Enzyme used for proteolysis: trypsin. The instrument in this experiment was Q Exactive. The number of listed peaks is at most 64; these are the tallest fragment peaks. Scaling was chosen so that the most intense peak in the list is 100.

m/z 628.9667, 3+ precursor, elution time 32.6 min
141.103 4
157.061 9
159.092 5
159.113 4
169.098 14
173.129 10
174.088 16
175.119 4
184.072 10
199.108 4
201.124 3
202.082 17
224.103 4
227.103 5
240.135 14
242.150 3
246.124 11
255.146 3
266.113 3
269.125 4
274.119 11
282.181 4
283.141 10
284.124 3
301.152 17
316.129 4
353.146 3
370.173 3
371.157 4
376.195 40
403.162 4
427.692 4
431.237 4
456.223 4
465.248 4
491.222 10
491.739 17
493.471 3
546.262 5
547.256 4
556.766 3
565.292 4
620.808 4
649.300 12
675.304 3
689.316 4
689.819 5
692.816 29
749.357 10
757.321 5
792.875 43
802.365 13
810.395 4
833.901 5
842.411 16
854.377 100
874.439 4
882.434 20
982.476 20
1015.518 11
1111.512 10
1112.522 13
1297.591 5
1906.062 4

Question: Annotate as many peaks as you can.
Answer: {"y1 +R": 175.12, "y4 +GGS": 376.20, "y5 +D": 491.22, "y7 +EH": 757.32, "y8 +P": 854.38, "y8^2+": 427.69, "y9 +K": 982.48, "y9^2+": 491.74, "y10 +E": 1111.51, "y11 +W": 1297.59, "y11^2+": 649.30, "y12^2+ +S": 692.82, "y13^2+ +L": 749.36, "y14^2+ +S": 792.88, "y15^2+ +V": 842.41, "b2 +NS": 202.08, "b3 +V": 301.15, "y10-H2O^2+": 547.26, "y15-NH3^2+": 833.90, "b2-H2O": 184.07, "b3-H2O": 283.14, "b3-NH3": 284.12, "b4-H2O": 370.17, "b4-NH3": 371.16, "a2": 174.09, "int SL-CO": 173.13, "int PE-CO": 199.11, "int SL": 201.12, "int PE": 227.10, "int SW-CO": 246.12, "int SW": 274.12, "int WE": 316.13, "int SWE": 403.16, "immonium W": 159.09, "y10 isotope": 1112.52}

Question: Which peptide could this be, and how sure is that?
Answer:
* NSVSLSWEKPEHDGGSR, 99%

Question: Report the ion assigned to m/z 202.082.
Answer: mz=202.082; ion=b2; description=the first 2 residues (NS), charge 1+

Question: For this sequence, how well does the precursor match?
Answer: Using the theoretical m/z of 628.9660, one obtains an error of +1.1 ppm.

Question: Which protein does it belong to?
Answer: Titin (Ttn, A2ASS6), residues 23852 to 23868.